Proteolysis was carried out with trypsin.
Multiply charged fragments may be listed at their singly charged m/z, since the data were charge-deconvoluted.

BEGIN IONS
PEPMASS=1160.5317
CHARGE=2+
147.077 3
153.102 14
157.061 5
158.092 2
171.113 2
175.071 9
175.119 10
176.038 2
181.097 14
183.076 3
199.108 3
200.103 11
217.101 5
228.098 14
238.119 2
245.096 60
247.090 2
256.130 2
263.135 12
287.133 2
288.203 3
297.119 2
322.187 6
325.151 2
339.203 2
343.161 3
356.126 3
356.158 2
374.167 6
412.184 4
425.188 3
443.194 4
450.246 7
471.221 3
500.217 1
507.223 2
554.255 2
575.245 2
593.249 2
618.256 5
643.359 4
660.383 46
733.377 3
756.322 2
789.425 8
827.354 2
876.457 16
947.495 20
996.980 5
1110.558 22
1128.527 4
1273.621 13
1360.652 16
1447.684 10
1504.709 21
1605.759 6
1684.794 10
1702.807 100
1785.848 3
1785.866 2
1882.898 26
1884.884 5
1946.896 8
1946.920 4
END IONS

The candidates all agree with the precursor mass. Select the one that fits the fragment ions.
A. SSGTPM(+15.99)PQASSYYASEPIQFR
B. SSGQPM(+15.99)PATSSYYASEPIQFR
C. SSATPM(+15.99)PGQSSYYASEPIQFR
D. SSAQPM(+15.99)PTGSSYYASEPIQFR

Candidate D.

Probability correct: 99%
Identified fragments:
175.119	y1
322.187	y2
450.246	y3
660.383	y5
789.425	y6
876.457	y7
947.495	y8
1110.558	y9
1273.621	y10
1360.652	y11
1447.684	y12
1504.709	y13
1605.759	y14
1702.807	y15
1946.896	y17
175.071	b2
374.167	b4
471.221	b5
618.256	b6
158.092	y1-NH3
643.359	y5-NH3
1684.794	y15-H2O
1785.848	y16-CH4SO
1882.898	y17-CH4SO
157.061	b2-H2O
228.098	b3-H2O
356.158	b4-H2O
554.255	b6-CH4SO
147.077	a2
1128.527	parent-CH4SO²⁺
171.113	int(PT-CO)
181.097	int(PT-H2O)
199.108	int(PT)
200.103	int(AQ)
217.101	int(PM(+15.99)-CO)
238.119	int(PTG-H2O)
245.096	int(PM(+15.99))
256.130	int(PTG)
287.133	int(SAQ)
339.203	int(PIQ)
343.161	int(PTGS)
443.194	int(PM(+15.99)PT)
500.217	int(PM(+15.99)PTG)